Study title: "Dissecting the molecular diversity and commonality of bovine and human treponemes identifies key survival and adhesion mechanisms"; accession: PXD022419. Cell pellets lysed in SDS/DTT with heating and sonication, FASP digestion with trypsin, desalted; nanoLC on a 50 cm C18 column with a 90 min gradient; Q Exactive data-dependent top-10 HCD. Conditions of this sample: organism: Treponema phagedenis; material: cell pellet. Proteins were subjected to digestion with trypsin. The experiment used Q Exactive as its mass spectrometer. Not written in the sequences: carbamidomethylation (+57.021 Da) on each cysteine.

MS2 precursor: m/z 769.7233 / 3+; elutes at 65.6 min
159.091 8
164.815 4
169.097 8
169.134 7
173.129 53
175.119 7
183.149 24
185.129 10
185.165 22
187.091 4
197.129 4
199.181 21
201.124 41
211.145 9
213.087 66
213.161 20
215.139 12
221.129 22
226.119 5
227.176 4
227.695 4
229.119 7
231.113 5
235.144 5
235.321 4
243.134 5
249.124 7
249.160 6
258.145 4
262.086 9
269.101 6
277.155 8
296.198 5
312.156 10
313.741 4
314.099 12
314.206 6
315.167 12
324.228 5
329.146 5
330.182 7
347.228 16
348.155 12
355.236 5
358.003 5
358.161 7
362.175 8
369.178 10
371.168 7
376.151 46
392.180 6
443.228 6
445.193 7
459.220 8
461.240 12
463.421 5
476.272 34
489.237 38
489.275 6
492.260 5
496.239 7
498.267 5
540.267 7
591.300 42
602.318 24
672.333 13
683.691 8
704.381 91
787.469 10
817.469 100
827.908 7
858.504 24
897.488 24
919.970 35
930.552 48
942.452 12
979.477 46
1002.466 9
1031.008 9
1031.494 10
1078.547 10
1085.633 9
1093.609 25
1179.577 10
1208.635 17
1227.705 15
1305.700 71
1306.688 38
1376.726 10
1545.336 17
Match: SLNAGQTCVAPDYLLIDESIK (0.99)
Modified residues: only the fixed ones
Precursor mass error: +0.7 ppm
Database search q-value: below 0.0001
Neutral mass: 2306.148 Da
Order not fixed by the main ion series: S1-L2, A4-G5, Q6-T7, C8-V9, S19-K21
Assignments: y7 (817.469), y6 (704.381), y11 (1305.700), internal-PD (213.087), a2 (173.129), y8 (930.552), internal-PDY (376.151), y5 (591.300), b2 (201.124), internal-PDYL (489.237), y4 (476.272), y9 (1093.609), internal-PDYLL (602.318), internal-LL-28 (199.181), y10 (1208.635), y3 (347.228), b7 (672.333), b3 (315.167), y12 (1376.726), b4-17 (369.178), b10 (1002.466), internal-TC (262.086), internal-AP (169.097), internal-YL (277.155), internal-IDES (445.193), internal-NAGQ (371.168), internal-ID (229.119), internal-IDE (358.161), internal-YL-28 (249.160), internal-DYL (392.180), b5 (443.228), internal-LL (227.176)